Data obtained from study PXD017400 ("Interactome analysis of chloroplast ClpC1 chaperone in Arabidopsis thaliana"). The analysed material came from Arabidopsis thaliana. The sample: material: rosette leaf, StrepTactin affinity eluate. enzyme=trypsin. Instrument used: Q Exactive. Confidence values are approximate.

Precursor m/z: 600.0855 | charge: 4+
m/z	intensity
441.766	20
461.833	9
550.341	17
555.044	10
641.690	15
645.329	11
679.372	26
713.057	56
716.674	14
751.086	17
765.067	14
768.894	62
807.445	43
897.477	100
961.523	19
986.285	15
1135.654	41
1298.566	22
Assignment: FISKKPSPTFELSKQELYVR
Chance of being right: 0.90
Chemical formula: C112H177N27O31
Explained intensity: 59%
Bond coverage: 7 of 19
Source protein: NAD(P)H-quinone oxidoreductase subunit H, chloroplastic (ndhH, P56753)
Location: 310-329
Order not fixed by the main ion series: F1-I2, S3-K4, P6-E11, L12-K14, L17-R20
What each peak is: y4 (550.341) | y5 (679.372) | y6 (807.445) | y9 (1135.654) | y15++ (897.477) | y16++ (961.523) | y18+++ (713.057)